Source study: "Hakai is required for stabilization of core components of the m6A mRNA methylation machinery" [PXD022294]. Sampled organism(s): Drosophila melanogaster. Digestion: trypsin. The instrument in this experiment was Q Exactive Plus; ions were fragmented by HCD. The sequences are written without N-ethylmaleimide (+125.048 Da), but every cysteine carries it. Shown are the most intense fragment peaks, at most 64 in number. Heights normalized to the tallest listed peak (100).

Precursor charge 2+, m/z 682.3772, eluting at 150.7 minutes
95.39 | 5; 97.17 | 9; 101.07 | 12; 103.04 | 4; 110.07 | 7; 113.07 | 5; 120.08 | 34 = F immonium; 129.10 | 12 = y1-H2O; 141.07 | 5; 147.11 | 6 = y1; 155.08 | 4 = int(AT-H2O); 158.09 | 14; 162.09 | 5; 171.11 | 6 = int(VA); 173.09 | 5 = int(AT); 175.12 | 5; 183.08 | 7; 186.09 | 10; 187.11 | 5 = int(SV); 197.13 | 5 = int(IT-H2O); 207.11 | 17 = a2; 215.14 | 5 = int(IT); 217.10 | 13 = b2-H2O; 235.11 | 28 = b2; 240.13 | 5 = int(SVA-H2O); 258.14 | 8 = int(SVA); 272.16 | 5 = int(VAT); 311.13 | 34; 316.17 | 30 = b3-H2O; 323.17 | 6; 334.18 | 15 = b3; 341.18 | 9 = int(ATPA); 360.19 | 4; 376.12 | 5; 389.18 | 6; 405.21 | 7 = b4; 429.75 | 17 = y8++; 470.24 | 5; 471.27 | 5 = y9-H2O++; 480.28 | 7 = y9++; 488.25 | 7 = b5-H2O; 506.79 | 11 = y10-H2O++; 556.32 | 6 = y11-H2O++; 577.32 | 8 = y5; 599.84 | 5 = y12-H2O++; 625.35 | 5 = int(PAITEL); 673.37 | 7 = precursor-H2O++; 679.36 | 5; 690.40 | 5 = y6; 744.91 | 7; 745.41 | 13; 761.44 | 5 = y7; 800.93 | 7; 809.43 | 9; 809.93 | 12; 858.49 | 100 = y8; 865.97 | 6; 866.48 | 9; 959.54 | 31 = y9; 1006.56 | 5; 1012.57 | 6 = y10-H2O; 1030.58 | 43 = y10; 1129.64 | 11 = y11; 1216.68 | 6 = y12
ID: FSVATPAITELSK
Assignment confidence: 0.99
Next best: none
Formula: C62H102N14O20 | Monoisotopic mass: 1362.7395 Da | Matched intensity: 70% | Source protein: Proteasome-associated protein ECM29 homolog (CG8858, Q9V677) | Protein's organism: Drosophila melanogaster | Order not shown by the fragments: T9-S12